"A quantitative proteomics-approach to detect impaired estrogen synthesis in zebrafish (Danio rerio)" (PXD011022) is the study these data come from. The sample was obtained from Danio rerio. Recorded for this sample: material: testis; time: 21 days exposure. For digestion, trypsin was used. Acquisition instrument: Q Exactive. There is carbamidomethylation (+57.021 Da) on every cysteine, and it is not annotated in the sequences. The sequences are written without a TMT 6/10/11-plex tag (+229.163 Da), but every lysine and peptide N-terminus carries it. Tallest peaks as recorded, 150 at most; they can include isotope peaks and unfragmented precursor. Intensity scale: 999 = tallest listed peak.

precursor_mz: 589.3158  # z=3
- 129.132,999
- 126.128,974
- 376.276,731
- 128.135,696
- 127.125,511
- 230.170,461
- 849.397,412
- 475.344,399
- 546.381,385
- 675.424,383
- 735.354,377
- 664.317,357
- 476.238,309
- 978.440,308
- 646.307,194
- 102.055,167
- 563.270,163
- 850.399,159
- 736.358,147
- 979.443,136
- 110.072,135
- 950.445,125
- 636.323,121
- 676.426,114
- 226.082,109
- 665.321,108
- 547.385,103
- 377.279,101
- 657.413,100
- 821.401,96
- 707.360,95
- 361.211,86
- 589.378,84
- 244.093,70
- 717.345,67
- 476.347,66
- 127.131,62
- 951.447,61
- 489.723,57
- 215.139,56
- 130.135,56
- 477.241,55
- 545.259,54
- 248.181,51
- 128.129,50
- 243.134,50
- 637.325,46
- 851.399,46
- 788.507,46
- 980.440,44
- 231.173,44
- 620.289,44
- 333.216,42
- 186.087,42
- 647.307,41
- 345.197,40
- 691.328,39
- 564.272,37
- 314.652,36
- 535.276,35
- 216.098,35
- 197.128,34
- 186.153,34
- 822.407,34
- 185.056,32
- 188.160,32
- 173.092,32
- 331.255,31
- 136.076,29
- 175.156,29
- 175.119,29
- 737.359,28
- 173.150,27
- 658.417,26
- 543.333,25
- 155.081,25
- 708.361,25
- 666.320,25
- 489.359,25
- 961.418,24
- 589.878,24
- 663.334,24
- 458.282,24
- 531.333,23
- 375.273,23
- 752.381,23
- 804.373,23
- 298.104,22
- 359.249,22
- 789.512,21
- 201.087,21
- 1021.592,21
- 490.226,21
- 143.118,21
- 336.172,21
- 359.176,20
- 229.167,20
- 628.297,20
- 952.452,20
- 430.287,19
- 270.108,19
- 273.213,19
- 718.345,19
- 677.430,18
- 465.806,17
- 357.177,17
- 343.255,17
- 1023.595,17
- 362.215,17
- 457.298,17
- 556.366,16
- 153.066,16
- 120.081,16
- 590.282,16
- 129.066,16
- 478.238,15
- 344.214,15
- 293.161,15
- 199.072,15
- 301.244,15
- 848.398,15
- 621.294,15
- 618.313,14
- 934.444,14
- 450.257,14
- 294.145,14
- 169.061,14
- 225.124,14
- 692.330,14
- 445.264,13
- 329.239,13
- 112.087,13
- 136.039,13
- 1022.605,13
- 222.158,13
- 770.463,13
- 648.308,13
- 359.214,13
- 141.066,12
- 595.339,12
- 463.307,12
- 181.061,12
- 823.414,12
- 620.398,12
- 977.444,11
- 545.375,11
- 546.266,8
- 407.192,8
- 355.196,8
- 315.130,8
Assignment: MDSTANEIEAVK
Probability correct: 0.99
Formula: C69[13C]8H130N16[15N]2O26S
Calculated mass: 1764.9333 Da
Share of listed intensity explained: 86%
Cleavages seen: 11 of 11
Observed mass: 1764.926 Da
Order not fixed by the main ion series: none
Peak assignments:
- Imm-E, 102.055
- reporter ion, 126.128
- reporter ion, 127.125
- reporter ion, 127.131
- reporter ion, 128.129
- reporter ion, 128.135
- reporter ion, 129.132
- reporter ion, 130.135
- internal TA-H2O, 155.081
- internal TA, 173.092
- internal AN, 186.087
- internal EA, 201.087
- internal EI-CO, 215.139
- internal NE-CO, 216.098
- internal EI-H2O, 225.124
- internal NE-H2O, 226.082
- whole tag, 230.170
- whole tag 13C, 231.173
- internal EI, 243.134
- internal NE, 244.093
- internal ANE, 315.130
- a1, 333.216
- internal NEI, 357.177
- y1-NH3, 359.249
- b1, 361.211
- b1 13C, 362.215
- y1, 376.276
- y1 13C, 377.279
- y2, 475.344
- b2, 476.238
- y2 13C, 476.347
- b2 13C, 477.241
- a3, 535.276
- b3-H2O, 545.259
- b3-H2O 13C, 546.266
- y3, 546.381
- y3 13C, 547.385
- b3, 563.270
- b3 13C, 564.272
- a4, 636.323
- a4 13C, 637.325
- b4-H2O, 646.307
- b4-H2O 13C, 647.307
- b4-H2O 13C2, 648.308
- y4-H2O, 657.413
- y4-H2O 13C, 658.417
- b4, 664.317
- b4 13C, 665.321
- b4 13C2, 666.320
- y4, 675.424
- y4 13C, 676.426
- y4 13C2, 677.430
- a5, 707.360
- a5 13C, 708.361
- b5-H2O, 717.345
- b5-H2O 13C, 718.345
- b5, 735.354
- b5 13C, 736.358
- b5 13C2, 737.359
- y5, 788.507
- y5 13C, 789.512
- a6, 821.401
- a6 13C, 822.407
- a6 13C2, 823.414
- b6, 849.397
- b6 13C, 850.399
- b6 13C2, 851.399
- a7, 950.445
- a7 13C, 951.447
- a7 13C2, 952.452
- b7-NH3, 961.418
- b7, 978.440
- b7 13C, 979.443
- b7 13C2, 980.440